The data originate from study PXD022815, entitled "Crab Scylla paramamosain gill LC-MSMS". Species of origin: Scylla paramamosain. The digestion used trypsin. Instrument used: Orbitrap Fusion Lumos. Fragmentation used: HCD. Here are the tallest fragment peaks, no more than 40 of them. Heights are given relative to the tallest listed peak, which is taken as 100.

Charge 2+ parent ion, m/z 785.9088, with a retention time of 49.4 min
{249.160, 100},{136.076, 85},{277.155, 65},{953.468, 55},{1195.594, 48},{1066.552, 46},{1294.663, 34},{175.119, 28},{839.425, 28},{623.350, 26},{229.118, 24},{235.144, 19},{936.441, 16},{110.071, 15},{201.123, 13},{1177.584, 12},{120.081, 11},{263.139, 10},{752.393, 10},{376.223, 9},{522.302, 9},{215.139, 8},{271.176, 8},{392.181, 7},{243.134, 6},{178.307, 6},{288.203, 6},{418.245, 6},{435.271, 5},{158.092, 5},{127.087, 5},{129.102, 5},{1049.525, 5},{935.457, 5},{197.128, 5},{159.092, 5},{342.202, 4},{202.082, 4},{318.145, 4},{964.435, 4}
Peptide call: LYVEINSETSFLR (99%)
Mods: none
Formula: C71H111N17O23
Precursor mass error: -0.5 ppm
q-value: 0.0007
Observed mass: 1569.803 Da
Matched peaks: y1 +R = 175.119, y2 +L = 288.203, y3 +F = 435.271, y4 +S = 522.302, y5 +T = 623.350, y6 +E = 752.393, y7 +S = 839.425, y8 +N = 953.468, y9 +I = 1066.552, y10 +E = 1195.594, y11 +V = 1294.663, b2 +LY = 277.155, b3 +V = 376.223, y1-NH3 = 158.092, y2-NH3 = 271.176, y3-NH3 = 418.245, y8-H2O = 935.457, y8-NH3 = 936.441, y10-H2O = 1177.584, a2 = 249.160, int. VE-CO = 201.123, int. NS = 202.082, int. EI-CO = 215.139, int. VE = 229.118, int. YV-CO = 235.144, int. EI = 243.134, int. YV = 263.139, int. VEI = 342.202, int. YVE = 392.181, imm(F) = 120.081, imm(Y) = 136.076